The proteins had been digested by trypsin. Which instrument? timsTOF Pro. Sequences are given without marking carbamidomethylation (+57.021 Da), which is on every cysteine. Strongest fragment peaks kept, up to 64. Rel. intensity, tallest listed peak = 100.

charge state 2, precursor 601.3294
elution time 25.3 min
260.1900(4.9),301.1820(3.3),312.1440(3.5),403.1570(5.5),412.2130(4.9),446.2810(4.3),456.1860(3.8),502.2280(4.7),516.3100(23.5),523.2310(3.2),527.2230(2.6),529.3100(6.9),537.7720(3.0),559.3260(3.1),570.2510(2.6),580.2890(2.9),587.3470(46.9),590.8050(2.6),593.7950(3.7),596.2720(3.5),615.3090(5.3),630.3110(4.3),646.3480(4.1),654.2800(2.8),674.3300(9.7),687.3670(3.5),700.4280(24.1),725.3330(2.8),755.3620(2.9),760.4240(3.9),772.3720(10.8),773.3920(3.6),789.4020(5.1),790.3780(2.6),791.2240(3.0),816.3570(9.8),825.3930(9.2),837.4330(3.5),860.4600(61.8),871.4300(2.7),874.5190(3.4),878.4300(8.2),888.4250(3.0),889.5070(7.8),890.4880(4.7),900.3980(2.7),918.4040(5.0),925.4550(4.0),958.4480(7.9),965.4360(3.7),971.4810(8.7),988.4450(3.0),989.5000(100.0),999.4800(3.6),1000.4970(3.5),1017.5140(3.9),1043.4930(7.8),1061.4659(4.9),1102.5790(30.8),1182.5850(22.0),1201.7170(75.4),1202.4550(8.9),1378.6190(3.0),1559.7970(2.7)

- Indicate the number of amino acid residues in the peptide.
  12 residues.

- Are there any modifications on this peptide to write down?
  Nope.

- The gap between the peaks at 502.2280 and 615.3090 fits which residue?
  Gap of 113.0810 observed, consistent with residue mass 113.0841 for leucine or isoleucine (L/I).

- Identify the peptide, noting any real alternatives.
  - VLECLAAGGAIK (99%)

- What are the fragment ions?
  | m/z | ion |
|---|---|
| 516.3100 | y6 |
| 587.3470 | y7 |
| 700.4280 | y8 |
| 860.4600 | y9 |
| 989.5000 | y10 |
| 1102.5790 | y11 |
| 502.2280 | b4 |
| 615.3090 | b5 |
| 871.4300 | b9 |
| 971.4810 | y10-H2O |

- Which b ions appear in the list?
  b4, b5 and b9.

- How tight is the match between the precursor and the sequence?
  The calculated value is m/z 601.3341, and the resulting error is -7.8 ppm.

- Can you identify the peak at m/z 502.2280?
  The peak at m/z 502.2280 is b4: the first 4 residues (VLEC), charge 1+.